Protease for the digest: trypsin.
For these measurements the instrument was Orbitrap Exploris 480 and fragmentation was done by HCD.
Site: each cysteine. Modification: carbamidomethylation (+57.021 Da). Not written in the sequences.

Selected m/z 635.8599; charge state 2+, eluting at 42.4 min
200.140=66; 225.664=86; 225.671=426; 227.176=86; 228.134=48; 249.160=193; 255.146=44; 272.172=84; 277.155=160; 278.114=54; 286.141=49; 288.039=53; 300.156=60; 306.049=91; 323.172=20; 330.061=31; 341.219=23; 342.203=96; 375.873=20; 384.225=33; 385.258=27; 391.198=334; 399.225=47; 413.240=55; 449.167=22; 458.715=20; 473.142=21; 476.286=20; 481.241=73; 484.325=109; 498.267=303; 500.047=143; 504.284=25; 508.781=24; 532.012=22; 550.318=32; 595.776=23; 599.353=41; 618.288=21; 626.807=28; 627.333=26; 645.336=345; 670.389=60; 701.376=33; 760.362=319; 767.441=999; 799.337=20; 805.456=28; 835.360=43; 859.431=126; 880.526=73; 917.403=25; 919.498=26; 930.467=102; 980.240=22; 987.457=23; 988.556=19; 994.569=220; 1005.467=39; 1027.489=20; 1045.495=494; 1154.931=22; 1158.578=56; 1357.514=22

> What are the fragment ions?
m/z 272.172: y(2) +PR
m/z 385.258: y(3) +L
m/z 484.325: y(4) +V
m/z 599.353: y(5) +D
m/z 670.389: y(6) +A
m/z 767.441: y(7) +P
m/z 384.225: y(7)^2
m/z 880.526: y(8) +L
m/z 994.569: y(9) +N
m/z 277.155: b(2) +LY
m/z 391.198: b(3) +N
m/z 504.284: b(4) +L
m/z 255.146: y(2)-NH3
m/z 249.160: a(2)
m/z 476.286: a(4)
m/z 286.141: int(ADV)
m/z 399.225: int(ADVL)

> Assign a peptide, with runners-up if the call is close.
LYNLPADVLPR (99%)
Probably mixed in: ILDAVDFPPER, 2+, precursor 636.34. Ions: b(2) 227.176, b(3) 342.203, b(4) 413.240, y(4) 498.267, b(6) 627.333, y(5) 645.336, y(6) 760.362, y(7) 859.431, y(8) 930.467, y(9) 1045.495, y(10) 1158.578